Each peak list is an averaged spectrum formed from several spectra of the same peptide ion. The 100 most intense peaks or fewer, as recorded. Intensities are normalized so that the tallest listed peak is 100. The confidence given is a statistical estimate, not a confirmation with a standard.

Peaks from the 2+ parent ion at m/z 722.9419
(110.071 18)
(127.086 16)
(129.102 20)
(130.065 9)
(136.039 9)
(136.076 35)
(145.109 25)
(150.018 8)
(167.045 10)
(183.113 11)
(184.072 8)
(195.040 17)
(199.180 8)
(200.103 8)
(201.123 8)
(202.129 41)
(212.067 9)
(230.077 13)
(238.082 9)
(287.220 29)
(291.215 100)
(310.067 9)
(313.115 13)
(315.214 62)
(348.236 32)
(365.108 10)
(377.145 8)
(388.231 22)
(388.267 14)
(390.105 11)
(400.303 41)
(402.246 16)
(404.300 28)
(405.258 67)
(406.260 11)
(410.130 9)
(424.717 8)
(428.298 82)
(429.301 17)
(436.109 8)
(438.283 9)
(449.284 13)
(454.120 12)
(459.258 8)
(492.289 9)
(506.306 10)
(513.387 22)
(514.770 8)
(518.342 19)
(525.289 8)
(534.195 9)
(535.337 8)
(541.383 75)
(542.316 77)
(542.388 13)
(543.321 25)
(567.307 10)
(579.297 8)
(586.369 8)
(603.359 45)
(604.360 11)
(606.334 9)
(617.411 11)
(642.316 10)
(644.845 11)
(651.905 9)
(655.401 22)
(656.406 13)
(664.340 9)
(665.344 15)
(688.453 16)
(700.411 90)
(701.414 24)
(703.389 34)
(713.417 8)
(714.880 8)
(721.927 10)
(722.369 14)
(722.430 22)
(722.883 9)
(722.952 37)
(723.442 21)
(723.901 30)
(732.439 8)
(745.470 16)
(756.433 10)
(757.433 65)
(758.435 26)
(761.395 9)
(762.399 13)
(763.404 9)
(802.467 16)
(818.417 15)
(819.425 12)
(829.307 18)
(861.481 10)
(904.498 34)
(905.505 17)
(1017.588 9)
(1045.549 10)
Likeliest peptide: [+144.1021]-GILLFGPPGTGK[+144.1021] (prob. 99%)
Modified residues: an iTRAQ 4-plex tag on the N-terminus and an iTRAQ 4-plex tag on K12 | Formula: C63[13C]6H113N15[15N]2O16 | Calculated monoisotopic mass: 1443.8693 Da | Intensity explained: 48% | Backbone bonds with an ion: 11 of 11 | Order taken from the database: none
Identified fragments: cleaved tag = 145.109; b1 = 202.129; a2 = 287.220; y1 = 291.215; b2 = 315.214; y2 = 348.236; a3 = 400.303; b3 = 428.298; b3 13C = 429.301; y3 = 449.284; y4 = 506.306; a4 = 513.387; b4 = 541.383; b4 13C = 542.388; y5 = 603.359; y5 13C = 604.360; b5 = 688.453; y6 = 700.411; y6 13C = 701.414; prec++ = 722.952; prec++ 13C = 723.442; b6 = 745.470; y7 = 757.433; y7 13C = 758.435; y8 = 904.498; y8 13C = 905.505; y9 = 1017.588

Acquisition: The specimen is from Plasmodium falciparum. Frag. method: HCD.